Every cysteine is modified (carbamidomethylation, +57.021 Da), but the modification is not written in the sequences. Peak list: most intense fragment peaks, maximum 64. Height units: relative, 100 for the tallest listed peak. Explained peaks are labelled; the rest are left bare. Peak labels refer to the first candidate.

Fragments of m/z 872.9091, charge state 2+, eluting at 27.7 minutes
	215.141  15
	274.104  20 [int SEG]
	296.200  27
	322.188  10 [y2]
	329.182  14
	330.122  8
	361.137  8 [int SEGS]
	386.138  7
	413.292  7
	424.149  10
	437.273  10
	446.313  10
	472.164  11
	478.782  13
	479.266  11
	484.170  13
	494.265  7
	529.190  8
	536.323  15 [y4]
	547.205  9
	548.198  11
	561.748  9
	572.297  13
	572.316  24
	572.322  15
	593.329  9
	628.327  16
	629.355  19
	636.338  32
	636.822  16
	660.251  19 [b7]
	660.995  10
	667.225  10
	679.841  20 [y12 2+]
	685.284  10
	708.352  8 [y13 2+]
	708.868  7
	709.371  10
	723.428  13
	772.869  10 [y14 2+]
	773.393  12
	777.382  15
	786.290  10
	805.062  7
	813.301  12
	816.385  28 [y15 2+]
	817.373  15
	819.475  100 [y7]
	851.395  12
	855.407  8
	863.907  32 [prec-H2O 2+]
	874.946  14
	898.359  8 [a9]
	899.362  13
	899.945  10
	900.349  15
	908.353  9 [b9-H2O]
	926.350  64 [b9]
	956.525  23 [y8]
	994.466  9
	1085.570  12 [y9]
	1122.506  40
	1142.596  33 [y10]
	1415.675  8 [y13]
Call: [+42.0106]-ASEGSEGEHPSVTLFR, probability 99%
PTMs: acetylation on the N-terminus; Elemental formula: C74H113N21O28; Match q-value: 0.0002

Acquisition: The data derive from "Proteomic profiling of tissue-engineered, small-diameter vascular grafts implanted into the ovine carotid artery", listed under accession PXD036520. This sample is of Ovis aries origin. Digestion enzyme: trypsin. Tandem mass spectra were obtained on timsTOF Pro.